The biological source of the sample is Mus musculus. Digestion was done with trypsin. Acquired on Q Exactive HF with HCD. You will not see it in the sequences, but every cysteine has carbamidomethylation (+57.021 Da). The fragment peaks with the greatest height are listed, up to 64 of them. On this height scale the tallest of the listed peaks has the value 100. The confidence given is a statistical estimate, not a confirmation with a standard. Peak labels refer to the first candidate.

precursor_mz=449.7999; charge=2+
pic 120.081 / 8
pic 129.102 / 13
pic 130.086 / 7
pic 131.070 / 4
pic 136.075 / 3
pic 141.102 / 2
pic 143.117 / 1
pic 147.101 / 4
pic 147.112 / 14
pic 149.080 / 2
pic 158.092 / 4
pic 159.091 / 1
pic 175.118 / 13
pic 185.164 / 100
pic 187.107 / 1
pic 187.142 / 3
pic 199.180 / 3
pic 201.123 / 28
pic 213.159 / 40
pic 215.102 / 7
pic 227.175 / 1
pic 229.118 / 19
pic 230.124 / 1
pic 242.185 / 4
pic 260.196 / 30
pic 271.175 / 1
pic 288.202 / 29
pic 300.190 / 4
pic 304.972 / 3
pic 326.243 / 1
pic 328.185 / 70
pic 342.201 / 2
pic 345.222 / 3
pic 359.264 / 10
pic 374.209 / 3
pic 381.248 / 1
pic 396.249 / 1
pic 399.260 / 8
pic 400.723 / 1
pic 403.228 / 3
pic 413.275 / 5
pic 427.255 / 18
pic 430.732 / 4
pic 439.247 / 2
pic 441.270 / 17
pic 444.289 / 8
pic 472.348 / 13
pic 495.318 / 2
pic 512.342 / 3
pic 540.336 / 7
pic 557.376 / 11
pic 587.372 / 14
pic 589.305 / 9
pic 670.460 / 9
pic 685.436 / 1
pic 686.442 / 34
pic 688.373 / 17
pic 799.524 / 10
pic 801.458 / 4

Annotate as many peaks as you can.
m/z 129.10: y(1)-H2O
m/z 130.09: y(1)-NH3
m/z 147.11: y(1)
m/z 185.16: a(2)
m/z 187.11: internal-VD-CO
m/z 201.12: internal-DL-CO
m/z 213.16: b(2)
m/z 215.10: internal-VD
m/z 229.12: internal-DL
m/z 242.19: y(2)-H2O
m/z 260.20: y(2)
m/z 326.24: internal-LVL
m/z 328.19: internal-LVD
m/z 359.26: y(3)
m/z 399.26: a(4)
m/z 427.26: b(4)
m/z 441.27: internal-LVDL
m/z 472.35: y(4)
m/z 512.34: a(5)
m/z 540.34: b(5)
m/z 587.37: y(5)
m/z 686.44: y(6)
m/z 799.52: y(7)

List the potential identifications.
VLVDLVLK, 0.99
Likely co-fragmented peptide: VLVWDLR/2 at m/z 450.77, with y(1) 175.12, y(2) 288.20, y(3) 403.23, y(4) 589.31, y(5) 688.37, y(6) 801.46